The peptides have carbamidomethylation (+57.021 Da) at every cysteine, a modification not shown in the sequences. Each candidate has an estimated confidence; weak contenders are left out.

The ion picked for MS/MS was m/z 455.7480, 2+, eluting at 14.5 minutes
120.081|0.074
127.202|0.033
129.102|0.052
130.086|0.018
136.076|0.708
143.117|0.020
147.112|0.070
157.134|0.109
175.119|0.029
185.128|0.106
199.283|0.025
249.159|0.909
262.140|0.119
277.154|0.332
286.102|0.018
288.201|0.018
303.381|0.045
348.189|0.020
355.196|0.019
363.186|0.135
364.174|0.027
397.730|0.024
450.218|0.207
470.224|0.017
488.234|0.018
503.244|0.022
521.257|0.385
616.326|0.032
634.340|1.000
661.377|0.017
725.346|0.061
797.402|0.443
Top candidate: IYLASTDK (0.99)
PTMs: none | Molecular formula: C41H67N9O14 | Calculated monoisotopic mass: 909.4807 Da | Precursor error: +0.8 ppm | Explained intensity: 91% | Bonds covered: 7 of 7
Assignments: 147.112 is y1; 262.140 is y2; 363.186 is y3; 450.218 is y4; 521.257 is y5; 634.340 is y6; 797.402 is y7; 277.154 is b2; 129.102 is y1-H2O; 130.086 is y1-NH3; 503.244 is y5-H2O; 616.326 is y6-H2O; 249.159 is a2; 157.134 is int LA-CO; 185.128 is int LA; 348.189 is int YLA; 136.076 is immonium Y

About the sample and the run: Enzymatic digestion was performed using trypsin. Method used for fragmentation: HCD.